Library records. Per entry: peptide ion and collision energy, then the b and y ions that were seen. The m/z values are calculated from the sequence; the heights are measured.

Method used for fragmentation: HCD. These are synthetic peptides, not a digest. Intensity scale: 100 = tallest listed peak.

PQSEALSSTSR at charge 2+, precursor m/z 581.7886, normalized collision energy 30
(175.12 6) "y1"
(226.12 62) "b2"
(262.15 2) "y2"
(313.15 13) "b3"
(363.20 2) "y3"
(442.19 7) "b4"
(450.23 7) "y4"
(513.23 7) "b5"
(533.26 7) "y10^2"
(537.26 24) "y5"
(626.31 4) "b6"
(650.35 18) "y6"
(721.38 22) "y7"
(850.43 16) "y8"
(937.46 100) "y9"
(1065.52 17) "y10"

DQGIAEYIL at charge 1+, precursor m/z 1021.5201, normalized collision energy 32
(244.09 41) "b2"
(245.19 7) "y2"
(301.11 100) "b3"
(408.25 2) "y3"
(414.20 29) "b4"
(485.24 14) "b5"
(614.28 28) "b6"
(777.34 25) "b7"
(890.43 3) "b8"

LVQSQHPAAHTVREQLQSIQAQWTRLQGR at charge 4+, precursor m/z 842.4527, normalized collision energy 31
(175.12 6) "y1"
(213.16 12) "b2"
(341.22 12) "b3"
(428.25 3) "b4"
(556.31 4) "b5"
(693.37 21) "b6"
(790.42 6) "b7"
(812.44 4) "y20^3"
(836.12 6) "y21^3"
(859.80 4) "y22^3"
(892.15 100) "y23^3"
(932.49 6) "b9"
(937.83 41) "y24^3"
(980.52 14) "y25^3"
(1009.53 21) "y26^3"

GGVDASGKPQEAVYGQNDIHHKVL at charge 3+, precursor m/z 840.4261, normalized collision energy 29
(214.12 32) "b3"
(231.17 9) "y2"
(317.20 8) "y5^2"
(329.15 44) "b4"
(359.27 32) "y3"
(400.18 33) "b5"
(487.21 17) "b6"
(496.32 53) "y4"
(513.75 33) "b11^2"
(544.24 10) "b7"
(549.26 51) "b12^2"
(580.81 28) "y10^2"
(598.80 10) "b13^2"
(633.38 37) "y5"
(662.34 51) "y11^2"
(672.33 27) "b8"
(680.33 5) "b14^2"
(711.88 8) "y12^2"
(746.47 13) "y6"
(747.40 6) "y13^2"
(769.38 48) "b9"
(772.87 5) "b16^2"
(861.49 11) "y7"
(897.44 7) "b10"
(924.47 100) "y16^2"
(975.54 23) "y8"
(988.52 10) "y17^2"
(1012.48 18) "b20^2"
(1017.03 34) "y18^2"
(1026.49 17) "b11"
(1060.55 58) "y19^2"
(1081.01 12) "b21^2"
(1096.07 37) "y20^2"
(1097.52 57) "b12"
(1103.60 15) "y9"
(1145.05 23) "b22^2"
(1153.58 48) "y21^2"
(1160.62 67) "y10"
(1196.59 63) "b13"
(1323.68 67) "y11"
(1359.65 11) "b14"
(1416.68 8) "b15"
(1422.75 12) "y12"

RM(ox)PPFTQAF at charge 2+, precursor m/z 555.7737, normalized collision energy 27
(166.09 75) "y1"
(237.12 77) "y2"
(249.63 10) "b4^2"
(304.14 37) "b2"
(323.16 14) "b5^2"
(365.18 36) "y3"
(373.69 51) "b6^2"
(401.20 4) "b3"
(437.72 39) "b7^2"
(466.23 6) "y4"
(473.23 97) "b8^2"
(498.25 1) "b4"
(645.32 100) "b5"
(710.35 2) "y6"
(746.37 53) "b6"
(807.40 18) "y7"
(874.42 94) "b7"
(945.46 34) "b8"

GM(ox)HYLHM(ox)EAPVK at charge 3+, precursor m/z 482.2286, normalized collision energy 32
(147.11 100) "y1"
(205.06 14) "b2"
(246.18 11) "y2"
(342.12 14) "b3"
(343.23 52) "y3"
(345.68 4) "y6^2"
(378.17 23) "b6^2"
(414.21 53) "y7^2"
(414.27 25) "y4"
(451.69 17) "b7^2"
(470.75 6) "y8^2"
(505.19 13) "b4"
(516.21 59) "b8^2"
(543.31 20) "y5"
(551.73 94) "b9^2"
(600.25 13) "b10^2"
(618.27 14) "b5"
(620.81 27) "y10^2"
(649.79 3) "b11^2"
(690.35 25) "y6"
(755.33 10) "b6"
(827.41 11) "y7"
(940.49 7) "y8"
(1031.41 2) "b8"
(1102.44 9) "b9"

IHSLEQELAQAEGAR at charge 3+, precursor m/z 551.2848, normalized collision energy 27
(175.12 6) "y1"
(246.16 2) "y2"
(251.15 11) "b2"
(303.18 22) "y3"
(316.16 8) "y6^2"
(338.18 2) "b3"
(351.68 7) "y7^2"
(354.69 10) "b6^2"
(408.22 3) "y8^2"
(419.21 28) "b7^2"
(432.22 38) "y4"
(451.27 5) "b4"
(475.75 21) "b8^2"
(503.26 76) "y5"
(511.27 11) "b9^2"
(580.31 17) "b5"
(610.82 2) "b11^2"
(631.32 86) "y6"
(702.35 90) "y7"
(708.37 24) "b6"
(815.44 18) "y8"
(837.41 100) "b7"
(944.48 5) "y9"
(950.49 28) "b8"
(1021.53 19) "b9"

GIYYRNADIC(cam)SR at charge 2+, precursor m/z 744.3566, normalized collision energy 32
(171.11 9) "b2"
(175.12 23) "y1"
(262.15 6) "y2"
(334.18 11) "b3"
(422.18 8) "y3"
(477.23 3) "b8^2"
(496.24 5) "y8^2"
(535.27 100) "y4"
(577.77 6) "y9^2"
(650.29 9) "y5"
(653.34 9) "b5"
(721.33 11) "y6"
(835.37 27) "y7"
(838.42 4) "b7"
(953.45 94) "b8"
(1066.53 13) "b9"
(1226.56 7) "b10"
(1313.59 5) "b11"

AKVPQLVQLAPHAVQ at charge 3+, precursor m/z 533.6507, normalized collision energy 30
(147.08 44) "y1"
(200.14 31) "b2"
(246.14 5) "y2"
(262.66 14) "b5^2"
(276.15 2) "y5^2"
(299.21 23) "b3"
(311.67 7) "y6^2"
(317.18 3) "y3"
(319.21 21) "b6^2"
(368.21 3) "y7^2"
(368.74 16) "b7^2"
(396.26 3) "b4"
(432.24 4) "y8^2"
(432.77 19) "b8^2"
(454.24 18) "y4"
(481.77 2) "y9^2"
(489.31 8) "b9^2"
(524.32 39) "b5"
(524.83 3) "b10^2"
(551.29 100) "y5"
(602.35 2) "y11^2"
(622.33 46) "y6"
(637.40 93) "b6"
(641.89 3) "b12^2"
(650.87 10) "y12^2"
(677.40 7) "b13^2"
(726.94 9) "b14^2"
(735.41 41) "y7"
(736.47 29) "b7"
(863.47 32) "y8"
(864.53 25) "b8"
(962.54 7) "y9"
(977.61 4) "b9"
(1048.65 1) "b10"
(1075.63 2) "y10"

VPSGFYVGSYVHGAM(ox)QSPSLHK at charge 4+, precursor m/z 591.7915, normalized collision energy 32
(147.11 21) "y1"
(197.13 17) "b2"
(284.17 20) "y2"
(291.17 14) "y5^2"
(397.26 5) "y3"
(484.29 8) "y4"
(488.25 24) "b5"
(538.93 4) "y15^3"
(581.34 100) "y5"
(604.80 19) "y11^2"
(626.31 4) "y17^3"
(651.31 60) "b6"
(654.33 14) "y12^2"
(668.37 14) "y6"
(711.35 13) "b14^2"
(735.86 13) "y13^2"
(750.38 9) "b7"
(779.38 24) "y14^2"
(784.86 21) "b15^2"
(796.43 5) "y7"
(807.40 6) "b8"
(807.89 83) "y15^2"
(848.89 15) "b16^2"
(857.42 22) "y16^2"
(938.95 10) "y17^2"
(1057.50 5) "b10"
(1071.53 17) "y10"
(1156.57 4) "b11"
(1208.58 7) "y11"

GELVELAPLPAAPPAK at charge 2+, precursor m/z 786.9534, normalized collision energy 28
(147.11 1) "y1"
(187.07 7) "b2"
(218.15 1) "y2"
(300.16 34) "b3"
(315.20 3) "y3"
(399.22 11) "b4"
(412.26 58) "y4"
(431.26 2) "y9^2"
(483.29 3) "y5"
(528.27 11) "b5"
(641.35 10) "b6"
(651.38 19) "y7"
(712.39 17) "b7"
(764.47 1) "y8"
(809.44 1) "b8"
(861.52 100) "y9"
(922.52 1) "b9"
(932.56 39) "y10"
(1045.64 15) "y11"
(1161.65 2) "b12"
(1174.68 17) "y12"
(1273.75 3) "y13"

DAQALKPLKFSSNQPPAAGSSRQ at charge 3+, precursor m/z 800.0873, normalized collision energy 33
(147.08 5) "y1"
(187.07 16) "b2"
(303.18 1) "y2"
(315.13 41) "b3"
(386.17 59) "b4"
(387.20 20) "y8^2"
(390.21 2) "y3"
(435.73 84) "y9^2"
(477.24 3) "y4"
(499.25 17) "b5"
(534.26 15) "y5"
(556.83 1) "b10^2"
(605.30 16) "y6"
(643.86 1) "b12^2"
(676.34 15) "y7"
(700.88 4) "b13^2"
(764.91 7) "b14^2"
(773.39 72) "y8"
(781.39 2) "y15^2"
(813.44 2) "b15^2"
(837.48 4) "b8"
(870.44 100) "y9"
(886.46 8) "y17^2"
(950.51 4) "y18^2"
(965.58 2) "b9"
(998.50 5) "y10"
(1007.05 1) "y19^2"
(1042.57 2) "y20^2"
(1199.58 3) "y12"
(1286.61 3) "y13"
(1400.75 1) "b13"
(1433.68 2) "y14"
(1528.81 1) "b14"

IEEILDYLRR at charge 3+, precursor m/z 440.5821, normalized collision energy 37
(175.12 56) "y1"
(222.66 1) "y3^2"
(243.13 23) "b2"
(304.19 100) "y4^2"
(331.22 3) "y2"
(361.70 10) "y5^2"
(372.18 7) "b3"
(418.24 21) "y6^2"
(444.30 4) "y3"
(474.78 26) "y7^2"
(485.26 1) "b4"
(539.31 28) "y8^2"
(573.31 1) "b9^2"
(603.83 26) "y9^2"
(607.37 11) "y4"
(722.39 7) "y5"
(835.48 6) "y6"
(948.56 1) "y7"

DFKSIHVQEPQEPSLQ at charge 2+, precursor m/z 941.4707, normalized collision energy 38
(147.08 100) "y1"
(260.16 65) "y2"
(263.10 3) "b2"
(391.20 11) "b3"
(444.25 72) "y4"
(478.23 19) "b4"
(542.77 9) "b9^2"
(573.29 14) "y5"
(591.30 15) "b10^2"
(591.31 15) "b5"
(655.33 3) "b11^2"
(728.37 37) "b6"
(798.40 6) "y7"
(810.42 4) "y14^2"
(827.44 30) "b7"
(955.50 16) "b8"
(1084.54 23) "b9"
(1309.65 4) "b11"
(1438.70 3) "b12"